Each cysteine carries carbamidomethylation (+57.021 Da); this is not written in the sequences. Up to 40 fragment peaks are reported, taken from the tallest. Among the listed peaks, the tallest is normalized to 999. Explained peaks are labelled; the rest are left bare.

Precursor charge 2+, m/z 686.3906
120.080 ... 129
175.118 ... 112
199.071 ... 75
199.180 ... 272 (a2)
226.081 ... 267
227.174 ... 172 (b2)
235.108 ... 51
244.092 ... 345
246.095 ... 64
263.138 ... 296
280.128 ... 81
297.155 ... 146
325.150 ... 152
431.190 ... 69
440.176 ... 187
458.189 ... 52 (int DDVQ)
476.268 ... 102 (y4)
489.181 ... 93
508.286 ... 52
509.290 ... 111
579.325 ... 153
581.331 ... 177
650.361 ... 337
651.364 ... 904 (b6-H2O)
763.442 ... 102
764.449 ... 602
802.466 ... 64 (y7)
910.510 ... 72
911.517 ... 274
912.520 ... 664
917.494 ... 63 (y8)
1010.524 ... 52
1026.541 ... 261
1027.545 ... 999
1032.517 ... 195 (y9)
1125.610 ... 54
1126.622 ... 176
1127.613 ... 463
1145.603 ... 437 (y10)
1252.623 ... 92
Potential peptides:
1. LLLDDVQVTLDK (fairly confident)
Mods: none; Precursor error: +0.7 ppm; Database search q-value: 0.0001; Order taken from the database: V6-V8, T9-K12

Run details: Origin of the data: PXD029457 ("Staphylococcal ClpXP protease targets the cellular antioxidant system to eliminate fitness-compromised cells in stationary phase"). Organism of origin: Staphylococcus aureus. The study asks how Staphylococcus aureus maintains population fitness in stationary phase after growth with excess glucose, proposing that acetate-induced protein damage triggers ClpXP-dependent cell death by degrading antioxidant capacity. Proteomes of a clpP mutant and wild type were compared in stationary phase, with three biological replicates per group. Cleaved with trypsin. Which instrument? Orbitrap Fusion Lumos.